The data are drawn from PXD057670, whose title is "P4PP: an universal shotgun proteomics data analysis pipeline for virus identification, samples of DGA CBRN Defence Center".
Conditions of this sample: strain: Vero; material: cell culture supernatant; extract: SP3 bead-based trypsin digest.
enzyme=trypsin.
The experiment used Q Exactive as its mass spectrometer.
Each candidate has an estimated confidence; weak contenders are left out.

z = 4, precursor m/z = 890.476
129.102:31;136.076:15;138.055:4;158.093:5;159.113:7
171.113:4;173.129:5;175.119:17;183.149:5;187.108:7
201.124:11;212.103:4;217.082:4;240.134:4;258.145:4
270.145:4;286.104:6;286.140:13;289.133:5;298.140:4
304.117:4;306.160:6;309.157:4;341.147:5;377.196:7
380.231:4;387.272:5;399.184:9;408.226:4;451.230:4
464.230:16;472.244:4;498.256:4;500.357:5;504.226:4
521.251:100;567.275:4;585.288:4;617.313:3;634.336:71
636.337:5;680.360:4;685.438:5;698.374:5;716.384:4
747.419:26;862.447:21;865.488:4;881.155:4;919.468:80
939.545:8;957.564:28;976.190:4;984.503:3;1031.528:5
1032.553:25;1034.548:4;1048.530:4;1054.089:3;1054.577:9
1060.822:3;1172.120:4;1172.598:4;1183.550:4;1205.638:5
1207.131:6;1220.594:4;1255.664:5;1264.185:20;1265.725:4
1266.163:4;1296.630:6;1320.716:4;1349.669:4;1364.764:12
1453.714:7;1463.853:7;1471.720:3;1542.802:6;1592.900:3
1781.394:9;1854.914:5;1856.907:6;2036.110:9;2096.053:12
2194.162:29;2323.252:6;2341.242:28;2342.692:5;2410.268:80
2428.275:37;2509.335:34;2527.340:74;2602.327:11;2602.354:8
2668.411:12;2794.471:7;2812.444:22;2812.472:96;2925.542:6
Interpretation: VSESLSLKLPPNVVEESARASFSVLGDILGSAMR
Estimated probability: 99%
Mods: none
Calculated monoisotopic mass: 3557.8763 Da
Backbone bonds with an ion: 20 of 33
Measured neutral mass: 3557.875 Da
Stretches of unproven order: V1-S2, E3-L7, K8-L9, P10-N12, E16-R19, A20-S21
Peak annotations: 158.093 y1-NH3, 159.113 a2, 171.113 int LG, 173.129 int SL-CO, 175.119 y1, 187.108 b2, 201.124 int SL, 212.103 int PN, 217.082 int SE, 240.134 int LGS-H2O, 258.145 int LGS, 286.104 int SES-H2O, 286.140 int LGD, 289.133 y2-NH3, 298.140 b3-H2O, 304.117 int SES, 306.160 y2, 309.157 y6-NH3++, 377.196 y3, 408.226 int PPNV, 451.230 y9-H2O++, 464.230 y4, 498.256 b5-H2O, 504.226 y5-NH3, 521.251 y5, 585.288 b6-H2O, 617.313 y6-NH3, 634.336 y6, 636.337 int PPNVVE, 698.374 b7-H2O, 716.384 b7, 747.419 y7, 862.447 y8, 919.468 y9, 939.545 b9-H2O, 957.564 b9, 1032.553 y10, 1048.530 y20++, 1205.638 b23-H2O++, 1255.664 b24-NH3++, 1264.185 b24++, 1265.725 b12, 1320.716 b25++, 1463.853 b14, 1592.900 b15, 2036.110 b19, 2096.053 y20, 2194.162 b21, 2323.252 b22-H2O, 2341.242 b22, 2410.268 b23-H2O, 2428.275 b23, 2509.335 b24-H2O, 2527.340 b24, 2602.327 y25, 2794.471 b27-H2O, 2812.472 b27, 2925.542 b28